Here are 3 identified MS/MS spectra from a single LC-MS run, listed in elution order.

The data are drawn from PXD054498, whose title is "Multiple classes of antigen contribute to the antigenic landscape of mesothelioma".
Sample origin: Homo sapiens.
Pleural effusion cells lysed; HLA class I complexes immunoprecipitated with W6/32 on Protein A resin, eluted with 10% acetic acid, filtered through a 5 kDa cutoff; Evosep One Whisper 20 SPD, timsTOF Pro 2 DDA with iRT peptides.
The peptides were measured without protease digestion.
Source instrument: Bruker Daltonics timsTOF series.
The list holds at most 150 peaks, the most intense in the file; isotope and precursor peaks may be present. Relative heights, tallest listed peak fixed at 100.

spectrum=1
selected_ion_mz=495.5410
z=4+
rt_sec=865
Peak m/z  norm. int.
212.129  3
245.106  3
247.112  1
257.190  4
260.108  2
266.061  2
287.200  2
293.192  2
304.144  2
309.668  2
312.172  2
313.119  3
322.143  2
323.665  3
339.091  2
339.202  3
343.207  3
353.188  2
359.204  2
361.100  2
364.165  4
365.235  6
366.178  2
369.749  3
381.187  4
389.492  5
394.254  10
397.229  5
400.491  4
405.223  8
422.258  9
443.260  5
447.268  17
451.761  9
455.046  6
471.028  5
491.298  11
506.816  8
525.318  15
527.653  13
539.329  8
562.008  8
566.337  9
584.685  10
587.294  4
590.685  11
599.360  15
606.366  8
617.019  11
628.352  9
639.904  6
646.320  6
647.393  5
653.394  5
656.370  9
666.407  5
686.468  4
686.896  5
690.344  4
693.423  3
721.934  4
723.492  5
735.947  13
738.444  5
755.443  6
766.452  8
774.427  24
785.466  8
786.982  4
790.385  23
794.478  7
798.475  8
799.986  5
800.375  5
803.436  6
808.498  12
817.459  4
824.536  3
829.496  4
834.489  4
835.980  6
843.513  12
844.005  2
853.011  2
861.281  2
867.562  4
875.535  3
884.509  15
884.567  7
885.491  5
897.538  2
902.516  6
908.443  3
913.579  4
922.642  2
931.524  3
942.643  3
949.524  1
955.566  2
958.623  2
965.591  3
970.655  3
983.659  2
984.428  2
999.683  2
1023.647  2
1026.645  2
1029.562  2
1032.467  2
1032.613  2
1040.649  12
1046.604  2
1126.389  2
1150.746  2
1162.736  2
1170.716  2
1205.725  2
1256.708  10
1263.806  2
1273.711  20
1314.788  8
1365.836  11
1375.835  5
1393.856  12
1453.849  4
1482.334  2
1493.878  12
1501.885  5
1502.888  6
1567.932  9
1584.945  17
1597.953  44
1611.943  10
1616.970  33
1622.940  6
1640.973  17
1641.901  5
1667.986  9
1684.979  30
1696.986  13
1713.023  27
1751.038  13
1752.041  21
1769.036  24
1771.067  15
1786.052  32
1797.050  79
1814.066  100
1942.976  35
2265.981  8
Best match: KGVHSHKKKKIRTSPTF
Certainty: 99%
Other possibilities: none close
Chemical formula: C89H151N29O22
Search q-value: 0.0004
Source protein: Large ribosomal subunit protein uL23 (RPL23A, P62750)
Identified fragments: 257.190 [a3], 323.665 [b6++], 353.188 [internal-SHK], 381.187 [internal-GVHS], 394.254 [a4], 405.223 [b4-NH3], 422.258 [b4], 443.260 [b8-NH3++], 451.761 [b8++], 491.298 [p-NH3++++], 506.816 [b9-H2O++], 539.329 [y9++], 628.352 [b6-H2O], 646.320 [b6], 690.344 [y6-H2O], 735.947 [y12++], 774.427 [b7], 799.986 [b14-NH3++], 803.436 [y7-H2O], 808.498 [b14++], 884.509 [b8-H2O], 885.491 [b8-NH3], 897.538 [y15++], 902.516 [b8], 931.524 [y8-H2O], 949.524 [y8], 1205.725 [y10], 1453.849 [y12-NH3], 1597.953 [b14-H2O], 1713.023 [b15], 1786.052 [a16], 1797.050 [b16-NH3], 1814.066 [b16]

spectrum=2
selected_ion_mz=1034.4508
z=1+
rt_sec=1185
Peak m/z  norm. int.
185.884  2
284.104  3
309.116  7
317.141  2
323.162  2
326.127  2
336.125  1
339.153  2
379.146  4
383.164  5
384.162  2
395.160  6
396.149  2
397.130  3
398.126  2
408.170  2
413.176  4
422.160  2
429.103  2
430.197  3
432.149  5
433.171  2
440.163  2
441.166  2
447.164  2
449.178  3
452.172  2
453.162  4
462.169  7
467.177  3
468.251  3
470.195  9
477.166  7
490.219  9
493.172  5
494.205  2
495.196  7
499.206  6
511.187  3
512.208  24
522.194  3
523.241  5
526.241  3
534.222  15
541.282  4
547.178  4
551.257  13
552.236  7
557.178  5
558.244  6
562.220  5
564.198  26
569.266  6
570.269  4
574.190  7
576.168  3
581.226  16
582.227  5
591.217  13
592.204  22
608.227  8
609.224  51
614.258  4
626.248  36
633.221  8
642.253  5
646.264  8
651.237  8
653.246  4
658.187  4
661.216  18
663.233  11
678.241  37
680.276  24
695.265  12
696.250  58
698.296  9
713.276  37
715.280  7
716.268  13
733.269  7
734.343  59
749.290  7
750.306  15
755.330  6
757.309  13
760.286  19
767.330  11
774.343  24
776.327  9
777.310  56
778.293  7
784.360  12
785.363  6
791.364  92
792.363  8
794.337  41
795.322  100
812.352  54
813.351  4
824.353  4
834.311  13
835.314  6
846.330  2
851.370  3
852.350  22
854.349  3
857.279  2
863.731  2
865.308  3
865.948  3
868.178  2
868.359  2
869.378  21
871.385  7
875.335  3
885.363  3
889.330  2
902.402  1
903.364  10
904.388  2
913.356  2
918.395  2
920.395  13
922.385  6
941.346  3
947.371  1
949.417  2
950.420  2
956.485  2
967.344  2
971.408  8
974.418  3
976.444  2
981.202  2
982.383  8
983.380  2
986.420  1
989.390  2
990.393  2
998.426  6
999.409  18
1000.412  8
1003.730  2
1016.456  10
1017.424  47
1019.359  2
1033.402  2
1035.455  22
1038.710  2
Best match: NEGPNNSVGF
Certainty: 99%
Other possibilities: none close
Chemical formula: C43H63N13O17
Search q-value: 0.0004
Source protein: Nuclear receptor coactivator 1 (NCOA1, Q15788)
Identified fragments: 383.164 [internal-GPNN], 384.162 [internal-GPNN 13C], 413.176 [internal-PNNS], 494.205 [b5-H2O], 512.208 [b5], 523.241 [y5], 569.266 [internal-PNNSVG], 570.269 [internal-PNNSVG 13C], 608.227 [b6-H2O], 609.224 [b6-NH3], 626.248 [b6], 695.265 [b7-H2O], 696.250 [b7-NH3], 713.276 [b7], 734.343 [y7], 774.343 [y8-NH3], 784.360 [a8], 785.363 [a8 13C], 791.364 [y8], 792.363 [y8 13C], 794.337 [b8-H2O], 795.322 [b8-NH3], 812.352 [b8], 813.351 [b8 13C], 851.370 [b9-H2O], 852.350 [b9-NH3], 869.378 [b9], 902.402 [y9-H2O], 903.364 [y9-NH3], 920.395 [y9], 1016.456 [p-H2O], 1017.424 [p-NH3]

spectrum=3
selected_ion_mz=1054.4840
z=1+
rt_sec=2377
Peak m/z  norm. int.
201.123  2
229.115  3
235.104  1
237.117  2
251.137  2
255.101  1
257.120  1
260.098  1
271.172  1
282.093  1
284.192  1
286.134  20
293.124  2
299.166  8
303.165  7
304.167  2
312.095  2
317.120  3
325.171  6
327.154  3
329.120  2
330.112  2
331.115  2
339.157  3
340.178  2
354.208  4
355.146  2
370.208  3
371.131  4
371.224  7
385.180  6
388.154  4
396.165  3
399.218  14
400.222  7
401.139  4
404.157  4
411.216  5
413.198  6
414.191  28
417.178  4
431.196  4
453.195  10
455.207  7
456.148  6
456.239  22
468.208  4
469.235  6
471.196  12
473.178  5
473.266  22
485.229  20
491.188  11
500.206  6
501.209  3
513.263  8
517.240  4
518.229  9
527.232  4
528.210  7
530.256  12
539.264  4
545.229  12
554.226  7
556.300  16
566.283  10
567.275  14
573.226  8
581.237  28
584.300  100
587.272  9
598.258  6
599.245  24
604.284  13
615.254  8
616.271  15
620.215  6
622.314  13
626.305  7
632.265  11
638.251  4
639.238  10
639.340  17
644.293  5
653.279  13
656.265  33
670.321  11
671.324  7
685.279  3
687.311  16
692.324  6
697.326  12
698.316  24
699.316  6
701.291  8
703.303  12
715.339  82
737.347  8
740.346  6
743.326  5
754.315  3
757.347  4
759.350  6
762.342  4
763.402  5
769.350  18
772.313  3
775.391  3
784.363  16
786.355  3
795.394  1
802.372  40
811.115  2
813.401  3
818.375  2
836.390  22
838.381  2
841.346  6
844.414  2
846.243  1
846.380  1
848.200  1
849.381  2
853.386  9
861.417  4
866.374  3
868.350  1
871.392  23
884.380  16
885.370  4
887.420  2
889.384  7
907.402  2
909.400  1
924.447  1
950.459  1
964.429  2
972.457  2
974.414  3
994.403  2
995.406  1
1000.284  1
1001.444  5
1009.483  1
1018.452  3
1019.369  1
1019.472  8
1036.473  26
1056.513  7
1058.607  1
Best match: AVDLGQMSSF
Certainty: 99%
Other possibilities: none close
Chemical formula: C45H71N11O16S
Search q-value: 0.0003
Identified fragments: 201.123 [internal-DL-CO], 229.115 [internal-DL], 235.104 [y2-H2O], 286.134 [b3], 299.166 [internal-LGQ], 317.120 [internal-GQM], 371.224 [a4], 399.218 [b4], 400.222 [b4 13C], 404.157 [internal-GQMS], 414.191 [internal-DLGQ], 456.239 [b5], 471.196 [y4], 556.300 [a6], 566.283 [b6-H2O], 567.275 [b6-NH3], 581.237 [y5-H2O], 584.300 [b6], 599.245 [y5], 638.251 [y6-H2O], 639.238 [y6-NH3], 656.265 [y6], 697.326 [b7-H2O], 698.316 [b7-NH3], 699.316 [b7-NH3 13C], 715.339 [b7], 769.350 [y7], 784.363 [b8-H2O], 802.372 [b8], 861.417 [a9], 866.374 [y8-H2O], 871.392 [b9-H2O], 884.380 [y8], 885.370 [y8 13C], 889.384 [b9], 1036.473 [p-H2O]